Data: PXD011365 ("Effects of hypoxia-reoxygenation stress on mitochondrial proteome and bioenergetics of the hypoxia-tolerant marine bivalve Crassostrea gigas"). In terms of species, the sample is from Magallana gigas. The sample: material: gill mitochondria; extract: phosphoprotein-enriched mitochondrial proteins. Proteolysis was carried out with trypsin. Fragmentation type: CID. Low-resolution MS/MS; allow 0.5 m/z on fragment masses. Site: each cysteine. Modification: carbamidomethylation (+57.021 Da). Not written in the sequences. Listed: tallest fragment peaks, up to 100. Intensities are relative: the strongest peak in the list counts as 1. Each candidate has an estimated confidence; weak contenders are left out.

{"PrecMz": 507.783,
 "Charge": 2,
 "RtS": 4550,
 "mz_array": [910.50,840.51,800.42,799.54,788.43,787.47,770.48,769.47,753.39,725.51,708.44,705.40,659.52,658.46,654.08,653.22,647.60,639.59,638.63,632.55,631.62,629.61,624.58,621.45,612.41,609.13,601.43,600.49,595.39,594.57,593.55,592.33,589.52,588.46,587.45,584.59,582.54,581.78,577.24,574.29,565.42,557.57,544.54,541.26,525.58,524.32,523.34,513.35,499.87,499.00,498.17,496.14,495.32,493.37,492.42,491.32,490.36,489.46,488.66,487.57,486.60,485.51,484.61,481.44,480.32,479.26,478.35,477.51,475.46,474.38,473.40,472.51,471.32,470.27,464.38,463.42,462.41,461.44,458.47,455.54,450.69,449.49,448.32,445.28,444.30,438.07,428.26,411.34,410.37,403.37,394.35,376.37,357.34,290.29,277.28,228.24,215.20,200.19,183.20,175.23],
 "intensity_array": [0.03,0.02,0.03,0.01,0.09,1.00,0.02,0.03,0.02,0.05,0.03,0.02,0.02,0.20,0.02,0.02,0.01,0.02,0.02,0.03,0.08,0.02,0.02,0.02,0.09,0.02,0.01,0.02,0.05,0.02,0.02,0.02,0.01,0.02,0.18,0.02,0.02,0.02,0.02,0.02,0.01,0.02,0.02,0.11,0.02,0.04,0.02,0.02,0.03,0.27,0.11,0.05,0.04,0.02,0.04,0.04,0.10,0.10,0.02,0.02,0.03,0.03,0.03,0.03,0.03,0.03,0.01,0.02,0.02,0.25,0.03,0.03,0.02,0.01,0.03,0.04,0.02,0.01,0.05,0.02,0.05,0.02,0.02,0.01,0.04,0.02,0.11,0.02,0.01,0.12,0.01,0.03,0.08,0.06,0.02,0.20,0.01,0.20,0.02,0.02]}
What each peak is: y1 at 175.23 | y2 at 290.29 | y3 at 403.37 | y4 at 474.38 | y5 at 587.45 | y6 at 658.46 | y7 at 787.47 | b2 at 228.24 | b3 at 357.34 | b4 at 428.26 | b5 at 541.26 | b6 at 612.41 | b7 at 725.51 | y7-H2O at 769.47 | b5-NH3 at 524.32 | b6-NH3 at 595.39 | b7-NH3 at 708.44 | a2 at 200.19 | prec-H2O²⁺ at 499.00 | y4+i at 475.46 | y5+i at 588.46 | y6+i at 659.52 | y7+i at 788.43
Sequence: NIEALALDR
Match confidence: firm
PTMs: none; Formula: C43H75N13O15; Explained intensity: 62%; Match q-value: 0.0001